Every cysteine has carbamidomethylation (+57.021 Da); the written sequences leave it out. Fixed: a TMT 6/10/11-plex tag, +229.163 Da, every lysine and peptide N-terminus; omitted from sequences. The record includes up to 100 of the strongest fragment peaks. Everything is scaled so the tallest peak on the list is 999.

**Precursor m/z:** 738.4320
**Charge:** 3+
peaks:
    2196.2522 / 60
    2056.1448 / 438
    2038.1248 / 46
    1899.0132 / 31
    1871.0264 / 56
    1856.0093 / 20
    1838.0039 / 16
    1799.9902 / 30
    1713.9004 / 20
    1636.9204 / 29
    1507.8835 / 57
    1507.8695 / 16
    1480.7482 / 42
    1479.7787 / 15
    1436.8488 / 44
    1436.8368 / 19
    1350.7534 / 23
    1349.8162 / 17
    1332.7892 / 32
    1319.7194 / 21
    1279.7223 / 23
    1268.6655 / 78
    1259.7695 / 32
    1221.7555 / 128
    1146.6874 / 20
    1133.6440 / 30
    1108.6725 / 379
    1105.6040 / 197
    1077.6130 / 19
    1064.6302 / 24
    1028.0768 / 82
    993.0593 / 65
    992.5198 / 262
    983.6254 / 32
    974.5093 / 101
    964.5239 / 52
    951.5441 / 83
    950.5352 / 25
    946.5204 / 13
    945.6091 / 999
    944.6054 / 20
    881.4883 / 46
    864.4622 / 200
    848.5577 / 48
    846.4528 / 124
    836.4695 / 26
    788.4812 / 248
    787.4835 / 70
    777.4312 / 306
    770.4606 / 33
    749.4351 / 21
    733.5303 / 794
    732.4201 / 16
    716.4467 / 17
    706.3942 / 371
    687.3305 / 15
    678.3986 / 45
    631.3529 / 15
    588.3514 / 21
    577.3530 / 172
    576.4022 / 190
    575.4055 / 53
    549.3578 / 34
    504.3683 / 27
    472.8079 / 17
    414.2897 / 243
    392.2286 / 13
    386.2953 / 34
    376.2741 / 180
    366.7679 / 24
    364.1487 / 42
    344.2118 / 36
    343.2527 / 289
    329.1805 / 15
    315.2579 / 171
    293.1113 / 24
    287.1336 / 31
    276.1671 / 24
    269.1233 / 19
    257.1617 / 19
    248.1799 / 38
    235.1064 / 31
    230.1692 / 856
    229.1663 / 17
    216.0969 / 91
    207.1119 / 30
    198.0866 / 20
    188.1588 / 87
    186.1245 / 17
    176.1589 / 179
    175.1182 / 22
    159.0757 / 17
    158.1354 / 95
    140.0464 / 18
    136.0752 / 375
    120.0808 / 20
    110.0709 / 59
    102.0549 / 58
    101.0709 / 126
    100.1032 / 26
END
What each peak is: y_1 +K at 376.2741; y_2 +K at 733.5303; y_3 +D at 848.5577; y_4 +P at 945.6091; y_5 +Y at 1108.6725; y_6 +L at 1221.7555; y_7 +Q at 1349.8162; y_8 +S at 1436.8488; y_9 +A at 1507.8835; y_10 +E at 1636.9204; y_11 +Y at 1799.9902; y_12 +A at 1871.0264; b_1 +L at 343.2527; b_2 +A at 414.2897; b_3 +Y at 577.3530; b_4 +E at 706.3942; b_5 +A at 777.4312; b_6 +S at 864.4622; b_7 +Q at 992.5198; b_8 +L at 1105.6040; b_9 +Y at 1268.6655; b_11 +PD at 1480.7482; b_12 +K at 1838.0039; y_7-17 at 1332.7892; b_6-18 at 846.4528; b_7-18 at 974.5093; a_1 at 315.2579; a_2 at 386.2953; a_3 at 549.3578; a_4 at 678.3986; a_5 at 749.4351; a_6 at 836.4695; a_7 at 964.5239; a_8 at 1077.6130; precursor-18^3+ at 732.4201; int(AS) at 159.0757; int(SQ-18) at 198.0866; int(AY-28) at 207.1119; int(SQ) at 216.0969; int(AY) at 235.1064; int(ASQ-18) at 269.1233; int(ASQ) at 287.1336; int(YE) at 293.1113; int(SQL) at 329.1805; int(AYE) at 364.1487; immonium Q at 101.0709; immonium E at 102.0549; immonium Y at 136.0752; whole tag at 230.1692
Peptide call: LAYEASQLYPDKK - firm, 99%
Mods: only the fixed ones; Formula: C94[13C]12H168N19[15N]3O28; Matched intensity: 74%; Backbone bonds with an ion: 12 of 12; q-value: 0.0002; Source protein: Acetylserotonin O-methyltransferase (NEMVEDRAFT_v1g179511, A7RLU9); Location: 195-207; Taxon: Nematostella vectensis; Precursor neutral mass: 2212.274 Da; Order not shown by the fragments: none

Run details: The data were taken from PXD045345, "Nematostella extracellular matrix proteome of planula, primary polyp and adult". Sample: Nematostella vectensis. Conditions of this sample: material: decellularized mesoglea (extracellular matrix). Enzyme used for proteolysis: trypsin. The instrument was Q Exactive.